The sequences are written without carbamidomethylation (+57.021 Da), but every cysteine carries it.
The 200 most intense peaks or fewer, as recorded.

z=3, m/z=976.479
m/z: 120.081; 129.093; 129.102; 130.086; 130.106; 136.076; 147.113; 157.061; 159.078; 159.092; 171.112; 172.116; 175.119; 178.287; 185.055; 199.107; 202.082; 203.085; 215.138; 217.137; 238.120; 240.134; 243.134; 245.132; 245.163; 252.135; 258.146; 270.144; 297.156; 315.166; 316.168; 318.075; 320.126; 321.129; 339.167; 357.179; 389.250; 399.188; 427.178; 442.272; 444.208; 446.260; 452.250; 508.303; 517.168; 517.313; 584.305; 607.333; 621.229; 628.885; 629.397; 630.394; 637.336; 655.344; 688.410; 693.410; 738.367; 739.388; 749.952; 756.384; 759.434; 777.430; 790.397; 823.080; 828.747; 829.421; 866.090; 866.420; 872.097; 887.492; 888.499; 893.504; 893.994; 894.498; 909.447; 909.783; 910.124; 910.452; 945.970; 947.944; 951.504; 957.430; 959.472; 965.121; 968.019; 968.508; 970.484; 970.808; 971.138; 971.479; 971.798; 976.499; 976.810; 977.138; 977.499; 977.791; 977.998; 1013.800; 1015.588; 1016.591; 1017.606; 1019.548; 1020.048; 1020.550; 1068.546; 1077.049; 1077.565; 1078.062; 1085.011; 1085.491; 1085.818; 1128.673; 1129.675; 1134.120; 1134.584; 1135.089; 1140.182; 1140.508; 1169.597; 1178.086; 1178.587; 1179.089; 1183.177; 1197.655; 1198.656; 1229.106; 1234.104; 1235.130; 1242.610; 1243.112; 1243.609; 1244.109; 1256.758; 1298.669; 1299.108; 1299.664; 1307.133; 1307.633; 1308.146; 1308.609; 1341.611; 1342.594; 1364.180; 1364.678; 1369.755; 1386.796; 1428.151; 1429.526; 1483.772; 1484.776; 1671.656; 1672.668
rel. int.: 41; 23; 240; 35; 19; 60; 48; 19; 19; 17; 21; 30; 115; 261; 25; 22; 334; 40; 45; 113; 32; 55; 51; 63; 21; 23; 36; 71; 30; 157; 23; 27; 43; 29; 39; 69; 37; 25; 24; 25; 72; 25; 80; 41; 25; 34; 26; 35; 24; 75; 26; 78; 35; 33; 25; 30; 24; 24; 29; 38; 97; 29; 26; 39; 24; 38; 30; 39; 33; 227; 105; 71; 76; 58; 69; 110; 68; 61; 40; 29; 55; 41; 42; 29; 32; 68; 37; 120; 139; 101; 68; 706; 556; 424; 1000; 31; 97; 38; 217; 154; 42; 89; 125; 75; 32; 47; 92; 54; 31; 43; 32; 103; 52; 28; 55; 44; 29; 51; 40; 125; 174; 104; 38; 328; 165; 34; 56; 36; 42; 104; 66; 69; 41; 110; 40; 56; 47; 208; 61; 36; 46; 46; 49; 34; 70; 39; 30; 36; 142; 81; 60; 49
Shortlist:
- SNLEESDDHDGTEIEKIKQEITQLR (99%)
PTMs: none | Molecular formula: C121H199N35O49 | Intensity explained: 37% | From protein: Serine/threonine-protein kinase 31 (Stk31, Q99MW1) | Protein's organism: Mus musculus | Order not fixed by the main ion series: S1-N2, H9-D10, G11-E13, T22-L24
Matched peaks: 175.119 is y_1 +R, 517.313 is y_4 +TQL, 630.394 is y_5 +I, 759.434 is y_6 +E, 887.492 is y_7 +Q, 1015.588 is y_8 +K, 508.303 is y_8^2+, 1128.673 is y_9 +I, 1256.758 is y_10 +K, 628.885 is y_10^2+, 693.410 is y_11^2+ +E, 749.952 is y_12^2+ +I, 893.504 is y_15^2+ +GTE, 1019.548 is y_17^2+ +HD, 1077.049 is y_18^2+ +D, 1134.584 is y_19^2+ +D, 1178.086 is y_20^2+ +S, 1242.610 is y_21^2+ +E, 1307.133 is y_22^2+ +E, 909.447 is y_23^3+ +L, 202.082 is b_2 +SN, 315.166 is b_3 +L, 444.208 is b_4 +E, 1429.526 is b_13, 1671.656 is b_15 +IE, 1085.011 is b_19^2+, 1068.546 is y_18-NH3^2+, 1234.104 is y_21-NH3^2+, 185.055 is b_2-NH3, 297.156 is b_3-H2O, 427.178 is b_4-NH3, 970.484 is precursor-H2O^3+, 970.808 is precursor-NH3^3+, 339.167 is internal NLE-H2O, 357.179 is internal NLE, 203.085 is b_2 isotope, 316.168 is b_3 isotope, 888.499 is y_7 isotope, 909.783 is y_23^3+ isotope, 910.124 is y_23^3+ 2nd isotope, 910.452 is y_23^3+ 3rd isotope, 971.138 is precursor-NH3^3+ isotope, 971.479 is precursor-NH3^3+ 2nd isotope, 1016.591 is y_8 isotope, 1020.048 is y_17^2+ isotope, 1020.550 is y_17^2+ 2nd isotope, 1129.675 is y_9 isotope, 1135.089 is y_19^2+ isotope, 1178.587 is y_20^2+ isotope, 1179.089 is y_20^2+ 2nd isotope, 1243.112 is y_21^2+ isotope, 1243.609 is y_21^2+ 2nd isotope, 1244.109 is y_21^2+ 3rd isotope, 1672.668 is b_15 isotope

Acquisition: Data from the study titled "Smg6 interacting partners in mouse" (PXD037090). Species: Mus musculus. Conditions of this sample: material: chromatoid body from testis; genotype: Smg6 germ-cell conditional knockout (Ngn3-Cre); extract: DDX4 immunoprecipitation (chromatoid body isolation). Proteins were proteolysed with trypsin. The fragmentation method was HCD, and the measurements were made on LTQ Orbitrap Elite.